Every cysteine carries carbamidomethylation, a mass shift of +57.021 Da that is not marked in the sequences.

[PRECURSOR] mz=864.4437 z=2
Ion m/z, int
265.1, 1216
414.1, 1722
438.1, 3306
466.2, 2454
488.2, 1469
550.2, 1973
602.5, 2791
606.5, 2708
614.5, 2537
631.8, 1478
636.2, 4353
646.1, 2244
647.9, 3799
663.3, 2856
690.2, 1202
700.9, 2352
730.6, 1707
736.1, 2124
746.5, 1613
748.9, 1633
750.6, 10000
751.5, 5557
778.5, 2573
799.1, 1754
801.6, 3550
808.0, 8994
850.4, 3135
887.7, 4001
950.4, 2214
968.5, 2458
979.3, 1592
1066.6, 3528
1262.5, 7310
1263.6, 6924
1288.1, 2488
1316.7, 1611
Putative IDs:
1. TQVHPVSSNDHIHTR [0.90]
PTMs: none
Elemental formula: C72H114N26O24
Calculated mass: 1726.8499 Da
Precursor mass error: +13.3 ppm
Precursor neutral mass: 1726.873 Da
Order not shown by the fragments: T1-H4, P5-V6, S8-N9, H11-R15
Ions assigned: y5 663.3; y6 778.5; y8 979.3; y9 1066.6; y11 1262.5; y11++ 631.8; b4 466.2; b9 950.4; y11 isotope 1263.6

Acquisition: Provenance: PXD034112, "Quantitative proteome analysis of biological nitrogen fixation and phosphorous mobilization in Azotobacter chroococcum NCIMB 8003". Experimental condition: organism: Azotobacter chroococcum; strain: NCIMB 8003; material: cells. The proteins had been digested by trypsin. Which instrument and fragmentation? Orbitrap Fusion and CID. Fragment tolerance: 0.5 m/z.